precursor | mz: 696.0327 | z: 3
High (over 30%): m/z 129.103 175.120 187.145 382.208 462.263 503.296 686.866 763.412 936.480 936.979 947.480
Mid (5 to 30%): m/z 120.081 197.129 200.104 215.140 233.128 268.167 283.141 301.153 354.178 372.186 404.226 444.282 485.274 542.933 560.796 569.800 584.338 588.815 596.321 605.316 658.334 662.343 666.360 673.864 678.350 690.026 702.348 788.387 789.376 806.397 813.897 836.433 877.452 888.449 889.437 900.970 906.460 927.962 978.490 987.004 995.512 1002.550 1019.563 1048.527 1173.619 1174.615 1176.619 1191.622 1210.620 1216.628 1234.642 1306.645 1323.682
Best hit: LTAEYREKFANPYVASAR (confidence 99%)
Modified residues: none
Formula: C94H144N26O28
Calculated monoisotopic mass: 2085.0643 Da
Precursor error: +5.7 ppm
Matched intensity: 58%
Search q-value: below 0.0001
Source protein: Propionyl-CoA carboxylase beta chain (SAMN02745219_00417, A0A1M6BJH0)
Fragment matches: 175.120 y1, 404.226 y4, 503.296 y5, 666.360 y6, 763.412 y7, 382.208 y7^2, 877.452 y8, 836.433 y14^2, 900.970 y15^2, 936.480 y16^2, 987.004 y17^2, 658.334 y17^3, 215.140 b2, 569.800 b9^2, 605.316 b10^2, 1323.682 b11, 662.343 b11^2, 927.962 y16-17^2, 978.490 y17-17^2, 197.129 b2-18, 268.167 b3-18, 560.796 b9-18^2, 1191.622 b10-18, 596.321 b10-18^2, 1306.645 b11-17, 702.348 b12-17^2, 947.480 b17-18^2, 187.145 a2, 690.026 parent-18^3, 283.141 internal ANP, 120.081 immonium F, 936.979 y16^2 isotope

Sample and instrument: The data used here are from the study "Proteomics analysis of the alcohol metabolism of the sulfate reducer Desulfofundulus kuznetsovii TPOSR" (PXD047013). The sample comes from Desulfofundulus sp. TPOSR. Recorded for this sample: strain: TPOSR (DSM 110707); genome: GCF_011393055.1; material: cells; treatment: lactate (20 mM) as electron donor; time: mid-exponential phase. Protease used: trypsin. How were the spectra acquired? On Orbitrap Exploris 480, using HCD.